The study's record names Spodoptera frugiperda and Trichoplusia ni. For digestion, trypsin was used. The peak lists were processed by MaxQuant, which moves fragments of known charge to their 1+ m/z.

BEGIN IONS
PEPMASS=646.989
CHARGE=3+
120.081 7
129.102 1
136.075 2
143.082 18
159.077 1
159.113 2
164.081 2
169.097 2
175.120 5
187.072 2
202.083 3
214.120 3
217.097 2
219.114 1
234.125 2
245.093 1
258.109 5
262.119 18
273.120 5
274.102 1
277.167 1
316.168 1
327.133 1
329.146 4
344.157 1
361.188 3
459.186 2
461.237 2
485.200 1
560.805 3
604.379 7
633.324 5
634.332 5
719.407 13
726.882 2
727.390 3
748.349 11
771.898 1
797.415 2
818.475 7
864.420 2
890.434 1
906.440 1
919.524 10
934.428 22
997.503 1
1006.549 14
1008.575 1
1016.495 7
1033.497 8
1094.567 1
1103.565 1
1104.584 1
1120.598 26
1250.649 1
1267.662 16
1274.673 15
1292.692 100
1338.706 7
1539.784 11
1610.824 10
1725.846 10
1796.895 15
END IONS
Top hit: AAADASNAFNSTVDSTLKR
Probability: 99%
Modifications: none; Formula: C80H131N25O31; Calculated monoisotopic mass: 1937.9443 Da; Intensity explained: 54%; Bond coverage: 14 of 18; Source protein: Perilipin-4-like isoform X1 (LOC113502218, A0A7E5WFK9); Organism: Trichoplusia ni
Labelled peaks: 175.120 = y1 +R; 604.379 = y5; 719.407 = y6 +D; 818.475 = y7 +V; 919.524 = y8 +T; 1006.549 = y9 +S; 1120.598 = y10 +N; 560.805 = y10^2; 1267.662 = y11 +F; 634.332 = y11^2; 1338.706 = y12 +A; 726.882 = y13^2 +N; 1539.784 = y14 +S; 1610.824 = y15 +A; 1725.846 = y16 +D; 1796.895 = y17 +A; 143.082 = b2 +AA; 214.120 = b3 +A; 329.146 = b4 +D; 1103.565 = y10-NH3; 1250.649 = y11-NH3; 890.434 = y17-NH3^2; 159.077 = internal AS; 187.072 = internal AD; 202.083 = internal SN; 219.114 = internal AF; 234.125 = internal FN-CO; 258.109 = internal AAD; 262.119 = internal FN; 273.120 = internal ASN; 274.102 = internal DAS; 344.157 = internal ASNA; 120.081 = F immonium